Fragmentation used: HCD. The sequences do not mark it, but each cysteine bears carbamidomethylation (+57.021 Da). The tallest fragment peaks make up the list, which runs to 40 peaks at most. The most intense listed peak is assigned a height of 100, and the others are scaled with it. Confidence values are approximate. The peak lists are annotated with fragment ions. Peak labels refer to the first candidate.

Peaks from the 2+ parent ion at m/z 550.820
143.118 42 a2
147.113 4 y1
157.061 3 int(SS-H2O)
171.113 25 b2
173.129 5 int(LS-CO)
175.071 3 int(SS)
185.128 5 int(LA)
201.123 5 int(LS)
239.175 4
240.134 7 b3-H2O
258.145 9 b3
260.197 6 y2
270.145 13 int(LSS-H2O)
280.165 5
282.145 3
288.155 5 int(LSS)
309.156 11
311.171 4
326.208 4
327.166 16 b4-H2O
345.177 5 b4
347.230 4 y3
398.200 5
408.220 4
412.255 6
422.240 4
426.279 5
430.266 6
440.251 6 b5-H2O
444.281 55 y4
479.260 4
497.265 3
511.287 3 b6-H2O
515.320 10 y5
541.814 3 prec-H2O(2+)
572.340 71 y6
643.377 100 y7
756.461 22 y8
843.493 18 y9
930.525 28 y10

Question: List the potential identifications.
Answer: GLSSLAGAPSLK (confident, 99%)

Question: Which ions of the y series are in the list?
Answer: y1, y2, y3, y4, y5, y6, y7, y8, y9 and y10.

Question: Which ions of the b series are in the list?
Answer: b2, b3 and b4.